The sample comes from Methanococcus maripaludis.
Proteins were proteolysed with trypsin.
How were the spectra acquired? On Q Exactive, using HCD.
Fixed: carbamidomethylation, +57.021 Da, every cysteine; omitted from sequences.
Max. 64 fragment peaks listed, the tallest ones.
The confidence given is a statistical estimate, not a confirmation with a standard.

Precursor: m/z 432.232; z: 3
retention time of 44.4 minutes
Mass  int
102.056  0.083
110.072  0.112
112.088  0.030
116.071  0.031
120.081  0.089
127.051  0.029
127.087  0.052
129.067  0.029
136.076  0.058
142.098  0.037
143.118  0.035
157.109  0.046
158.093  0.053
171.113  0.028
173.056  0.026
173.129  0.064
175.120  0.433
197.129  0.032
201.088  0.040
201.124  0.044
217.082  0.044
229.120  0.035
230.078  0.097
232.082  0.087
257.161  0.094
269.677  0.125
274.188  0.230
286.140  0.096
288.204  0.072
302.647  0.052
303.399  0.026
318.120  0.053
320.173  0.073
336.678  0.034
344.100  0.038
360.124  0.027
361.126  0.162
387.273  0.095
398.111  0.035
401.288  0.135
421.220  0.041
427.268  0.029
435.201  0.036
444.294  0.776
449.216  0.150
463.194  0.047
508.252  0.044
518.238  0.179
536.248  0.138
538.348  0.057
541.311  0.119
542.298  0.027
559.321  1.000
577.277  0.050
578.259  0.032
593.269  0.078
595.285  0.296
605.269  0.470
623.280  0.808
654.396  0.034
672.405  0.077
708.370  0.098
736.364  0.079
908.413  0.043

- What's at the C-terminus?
  Residue: arginine (R).

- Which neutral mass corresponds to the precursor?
  In daltons, 1293.674, from (m/z − 1.00728) × 3.

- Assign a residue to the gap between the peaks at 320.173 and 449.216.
  The separation is 129.043, consistent with glutamate (E) at residue mass 129.043.

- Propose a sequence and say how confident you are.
  RYESSIDGLVR [99%]

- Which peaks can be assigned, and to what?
  175.120 is y1, 274.188 is y2, 387.273 is y3, 444.294 is y4, 559.321 is y5, 672.405 is y6, 320.173 is b2, 449.216 is b3, 536.248 is b4, 623.280 is b5, 736.364 is b6, 908.413 is b8, 157.109 is y1-H2O, 158.093 is y1-NH3, 257.161 is y2-NH3, 427.268 is y4-NH3, 541.311 is y5-H2O, 542.298 is y5-NH3, 654.396 is y6-H2O, 518.238 is b4-H2O, 605.269 is b5-H2O, 421.220 is a3, 508.252 is a4, 595.285 is a5, 708.370 is a6, 143.118 is GL-CO internal, 171.113 is GL internal, 173.056 is DG internal, 173.129 is SI-CO internal, 201.124 is SI internal, 217.082 is ES internal, 229.120 is ID internal, 286.140 is IDG internal, 102.056 is imm(E), 112.088 is imm(R-NH3), 136.076 is imm(Y)

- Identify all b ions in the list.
  b2, b3, b4, b5, b6 and b8.

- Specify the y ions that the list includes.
  y1, y2, y3, y4, y5 and y6.

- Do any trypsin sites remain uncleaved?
  It contains 1, located after R1.